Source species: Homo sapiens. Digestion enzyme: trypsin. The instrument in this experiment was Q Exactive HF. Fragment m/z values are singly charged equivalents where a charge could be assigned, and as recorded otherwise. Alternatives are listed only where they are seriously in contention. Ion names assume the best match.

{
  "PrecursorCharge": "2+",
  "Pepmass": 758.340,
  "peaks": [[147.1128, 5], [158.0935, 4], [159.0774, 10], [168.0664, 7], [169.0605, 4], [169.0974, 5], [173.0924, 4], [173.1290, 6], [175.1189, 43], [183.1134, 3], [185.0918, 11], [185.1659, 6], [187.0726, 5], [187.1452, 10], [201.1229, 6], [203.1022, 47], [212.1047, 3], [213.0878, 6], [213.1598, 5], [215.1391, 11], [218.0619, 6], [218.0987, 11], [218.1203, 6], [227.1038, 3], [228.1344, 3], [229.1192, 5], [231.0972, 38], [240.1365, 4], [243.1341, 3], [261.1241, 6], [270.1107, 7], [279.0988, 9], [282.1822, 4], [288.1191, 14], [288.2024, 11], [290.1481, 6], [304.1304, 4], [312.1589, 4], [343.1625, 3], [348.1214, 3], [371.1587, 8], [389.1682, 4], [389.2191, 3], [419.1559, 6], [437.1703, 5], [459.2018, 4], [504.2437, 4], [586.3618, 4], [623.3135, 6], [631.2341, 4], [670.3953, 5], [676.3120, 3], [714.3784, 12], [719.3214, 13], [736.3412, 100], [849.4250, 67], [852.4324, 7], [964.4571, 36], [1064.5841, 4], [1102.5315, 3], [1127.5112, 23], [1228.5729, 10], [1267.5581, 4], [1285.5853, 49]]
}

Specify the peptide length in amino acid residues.
Residues: 12.

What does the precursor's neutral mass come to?
1514.665 Da, from (m/z − 1.00728) × 2.

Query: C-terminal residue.
Arginine, symbol R.

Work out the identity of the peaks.
mz,ion
175.12,y1
290.15,y2
736.34,y5
849.43,y6
964.46,y7
1127.51,y8
1228.57,y9
1285.59,y10
231.10,b2
288.12,b3
389.17,b4
158.09,y1-NH3
459.20,y3-NH3
719.32,y5-NH3
213.09,b2-H2O
270.11,b3-H2O
371.16,b4-H2O
203.10,a2
159.08,int GT
169.06,int EG-H2O
187.07,int EG
201.12,int DL-CO
229.12,int DL
261.12,int PY
279.10,int YD
437.17,int GTYD

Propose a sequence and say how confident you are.
1. TEGTYDLPYWDR - almost certain